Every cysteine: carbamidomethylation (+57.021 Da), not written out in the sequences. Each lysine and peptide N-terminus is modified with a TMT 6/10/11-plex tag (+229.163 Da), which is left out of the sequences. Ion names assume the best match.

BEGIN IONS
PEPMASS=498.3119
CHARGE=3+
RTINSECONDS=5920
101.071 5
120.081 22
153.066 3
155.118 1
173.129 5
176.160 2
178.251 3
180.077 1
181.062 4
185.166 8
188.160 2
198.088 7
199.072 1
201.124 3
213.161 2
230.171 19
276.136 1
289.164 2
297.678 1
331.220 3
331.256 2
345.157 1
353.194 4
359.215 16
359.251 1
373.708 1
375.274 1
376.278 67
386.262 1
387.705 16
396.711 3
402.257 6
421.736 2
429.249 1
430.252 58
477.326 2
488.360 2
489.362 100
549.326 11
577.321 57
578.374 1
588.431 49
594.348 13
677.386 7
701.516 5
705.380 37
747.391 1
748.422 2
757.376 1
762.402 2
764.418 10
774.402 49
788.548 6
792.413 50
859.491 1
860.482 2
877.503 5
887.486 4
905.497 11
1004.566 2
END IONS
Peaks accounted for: y(2) = 489.362 | y(1) = 376.278 | b(2) = 430.252 | b(3) = 577.321 | b(5) = 792.413 | y(3) = 588.431 | b(5)-H2O = 774.402 | b(4) = 705.380 | imm F = 120.081 | whole tag = 230.171 | b(1) = 359.215 | a(3) = 549.326 | b(6) = 905.497 | a(5) = 764.418 | int LV-CO = 185.166 | a(4) = 677.386 | a(2) = 402.257 | y(5) = 788.548 | a(6) = 877.503 | int SL-CO = 173.129 | imm Q = 101.071 | y(4) = 701.516 | b(6)-H2O = 887.486 | a(1) = 331.220 | int SL = 201.124 | int LV = 213.161 | b(7) = 1004.566 | y(1)-NH3 = 359.251 | y(5)-NH3²⁺ = 386.262 | int FQ = 276.136
Likeliest peptide: EAFQSLVLK (secure)
Calculated mass: 1491.9067 Da | Error: +4.8 ppm | Share of listed intensity explained: 88% | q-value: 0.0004 | Species: Desulfitobacterium hafniense | Observed mass: 1491.914 Da | Residues the ladder does not order: none

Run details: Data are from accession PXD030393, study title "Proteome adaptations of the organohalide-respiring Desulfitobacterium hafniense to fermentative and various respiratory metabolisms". Species: Desulfitobacterium hafniense DCB-2. Recorded for this sample: strain: DCB-2; material: cells; extract: OFF-Gel peptide fraction; fraction: 06. Digested with trypsin. How were the spectra acquired? On Orbitrap Fusion Lumos, using HCD.